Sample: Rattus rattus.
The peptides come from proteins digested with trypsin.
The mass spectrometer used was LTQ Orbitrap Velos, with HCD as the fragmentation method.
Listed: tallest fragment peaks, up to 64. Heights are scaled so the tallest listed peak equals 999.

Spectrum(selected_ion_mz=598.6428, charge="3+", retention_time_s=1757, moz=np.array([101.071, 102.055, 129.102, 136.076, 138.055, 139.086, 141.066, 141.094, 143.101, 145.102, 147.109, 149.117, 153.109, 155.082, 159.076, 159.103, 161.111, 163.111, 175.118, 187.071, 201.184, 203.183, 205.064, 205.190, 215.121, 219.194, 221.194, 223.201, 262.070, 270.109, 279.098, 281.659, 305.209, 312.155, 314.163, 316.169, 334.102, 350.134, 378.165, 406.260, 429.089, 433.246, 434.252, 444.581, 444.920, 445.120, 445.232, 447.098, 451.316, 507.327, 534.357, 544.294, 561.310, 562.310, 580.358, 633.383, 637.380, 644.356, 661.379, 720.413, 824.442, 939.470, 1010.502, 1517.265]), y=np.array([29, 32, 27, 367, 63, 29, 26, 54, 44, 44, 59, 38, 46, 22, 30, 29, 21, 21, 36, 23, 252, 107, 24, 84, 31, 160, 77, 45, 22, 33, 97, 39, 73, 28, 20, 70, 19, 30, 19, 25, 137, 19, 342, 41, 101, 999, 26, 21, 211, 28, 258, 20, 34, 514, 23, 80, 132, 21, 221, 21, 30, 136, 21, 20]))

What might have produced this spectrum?
[+304.2054]-EQVYDAM[+15.9949]GEK[+304.2054] (prob. 99%)

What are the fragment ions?
451.316: y1 | 580.358: y2 | 637.380: y3 | 434.252: b1 | 562.310: b2 | 661.379: b3 | 824.442: b4 | 939.470: b5 | 1010.502: b6 | 720.413: y4-CH4SO | 544.294: b2-H2O | 644.356: b3-NH3 | 406.260: a1 | 633.383: a3 | 334.102: internal-DAM[+15.9949] | 350.134: internal-YDA | 378.165: internal-VYD | 101.071: imm Q | 102.055: imm E | 136.076: imm Y | 305.209: tag ion

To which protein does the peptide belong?
Nuclear autoantigenic sperm protein (Nasp, Q66HD3, Rattus norvegicus), residues 145 to 154.